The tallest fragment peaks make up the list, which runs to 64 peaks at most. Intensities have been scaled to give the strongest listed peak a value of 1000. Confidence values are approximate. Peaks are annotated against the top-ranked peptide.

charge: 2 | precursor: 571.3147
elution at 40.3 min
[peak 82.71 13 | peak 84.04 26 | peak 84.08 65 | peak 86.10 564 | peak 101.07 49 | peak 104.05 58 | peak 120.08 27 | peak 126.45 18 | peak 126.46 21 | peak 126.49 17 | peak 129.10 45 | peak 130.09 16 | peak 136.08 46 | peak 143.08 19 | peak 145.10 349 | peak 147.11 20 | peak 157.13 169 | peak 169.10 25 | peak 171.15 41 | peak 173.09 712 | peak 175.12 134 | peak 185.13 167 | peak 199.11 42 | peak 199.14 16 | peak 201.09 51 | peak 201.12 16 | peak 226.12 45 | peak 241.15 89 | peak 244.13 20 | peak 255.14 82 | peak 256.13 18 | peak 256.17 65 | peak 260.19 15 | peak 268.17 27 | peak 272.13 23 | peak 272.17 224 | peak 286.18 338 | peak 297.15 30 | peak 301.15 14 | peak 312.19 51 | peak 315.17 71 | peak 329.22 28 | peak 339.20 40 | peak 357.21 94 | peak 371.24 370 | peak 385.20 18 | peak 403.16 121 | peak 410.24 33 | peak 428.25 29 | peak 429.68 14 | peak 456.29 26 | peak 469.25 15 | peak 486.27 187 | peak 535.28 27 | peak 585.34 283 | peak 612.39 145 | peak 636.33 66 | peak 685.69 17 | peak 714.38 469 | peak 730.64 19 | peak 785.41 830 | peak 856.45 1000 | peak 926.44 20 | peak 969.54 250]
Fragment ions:
  175.12 y1
  272.17 y2
  371.24 y3
  486.27 y4
  585.34 y5
  714.38 y6
  785.41 y7
  856.45 y8
  969.54 y9
  173.09 b2
  286.18 b3
  357.21 b4
  428.25 b5
  255.14 y2-NH3
  268.17 b3-H2O
  339.20 b4-H2O
  410.24 b5-H2O
  145.10 a2
  329.22 a4
  143.08 internal AA
  157.13 internal AL-CO
  185.13 internal AL
  201.09 internal AE
  256.17 internal ALA
  385.20 internal LAAE
  84.04 imm E-H2O
  86.10 imm L/I
Proposed sequence: TALAAEVDVPR
Confidence in the match: 0.99
Precursor mass error: +0.8 ppm
Cleavages seen: 9 of 10
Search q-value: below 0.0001
Taxon: Sordaria macrospora
Precursor neutral mass: 1140.615 Da

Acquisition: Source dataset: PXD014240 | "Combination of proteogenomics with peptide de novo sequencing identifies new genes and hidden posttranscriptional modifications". This one is from Sordaria macrospora. The sample: strain: R19027 (wild type); genotype: wild type; genome: PRJNA391581; material: mycelium; time: 7 days; medium: BMM liquid medium; method: trypsin digestion, pH 8. The digestion used trypsin.